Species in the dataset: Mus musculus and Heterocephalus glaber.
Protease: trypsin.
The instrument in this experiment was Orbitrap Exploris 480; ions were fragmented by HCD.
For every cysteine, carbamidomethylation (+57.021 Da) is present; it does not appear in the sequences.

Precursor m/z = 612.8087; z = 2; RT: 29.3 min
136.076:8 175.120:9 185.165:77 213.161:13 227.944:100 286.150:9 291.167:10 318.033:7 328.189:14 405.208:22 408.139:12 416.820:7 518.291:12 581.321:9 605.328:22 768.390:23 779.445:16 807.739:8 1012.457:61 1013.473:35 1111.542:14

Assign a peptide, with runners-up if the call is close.
LVDEYSLNSGK (prob. 0.99)

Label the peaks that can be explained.
136.076 = imm. Y | 185.165 = a2+ | 213.161 = b2+ | 291.167 = y3+ | 328.189 = b3+ | 405.208 = y4+ | 408.139 = internal-DEY | 518.291 = y5+ | 605.328 = y6+ | 768.390 = y7+ | 1012.457 = y9+ | 1111.542 = y10+